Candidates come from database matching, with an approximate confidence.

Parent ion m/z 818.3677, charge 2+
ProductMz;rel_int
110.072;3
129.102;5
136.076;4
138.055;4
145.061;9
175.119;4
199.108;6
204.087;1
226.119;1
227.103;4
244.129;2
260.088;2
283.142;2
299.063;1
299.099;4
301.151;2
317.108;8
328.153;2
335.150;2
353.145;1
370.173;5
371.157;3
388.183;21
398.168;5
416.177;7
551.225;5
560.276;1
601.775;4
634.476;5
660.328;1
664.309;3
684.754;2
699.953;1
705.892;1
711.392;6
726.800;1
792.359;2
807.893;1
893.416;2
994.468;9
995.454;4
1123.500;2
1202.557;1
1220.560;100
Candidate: SGN[Deamidated]GVPETTQLSEC[Carbamidomethyl]R 98%
Calculated mass: 1634.7206 Da | Mass error: +0.1 ppm | Intensity explained: 77% | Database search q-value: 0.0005 | Protein match: MEX67-like NTF2-like domain-containing protein (Tb11.22.0004, Q386S2) | Protein positions: 389-403 | Organism: Trypanosoma brucei | Order taken from the database: S1-G2, T9-Q10, S12-E13
Explained peaks: 175.119 (y1); 335.150 (y2); 551.225 (y4); 664.309 (y5); 893.416 (y7); 994.468 (y8); 1123.500 (y9); 1220.560 (y10); 145.061 (b2); 260.088 (b3); 317.108 (b4); 416.177 (b5); 1202.557 (y10-H2O); 601.775 (y10-H2O 2+); 299.099 (b4-H2O); 398.168 (b5-H2O); 388.183 (a5); 199.108 (PE-CO internal); 227.103 (PE internal); 328.153 (PET internal)

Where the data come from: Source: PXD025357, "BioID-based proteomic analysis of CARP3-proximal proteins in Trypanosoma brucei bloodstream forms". The sample derives from Trypanosoma brucei. Sample conditions: material: cells; time: bloodstream form. Peptides were generated by digestion with trypsin. The mass spectrometer used for acquisition was Q Exactive. Fragment m/z values are singly charged equivalents where a charge could be assigned, and as recorded otherwise.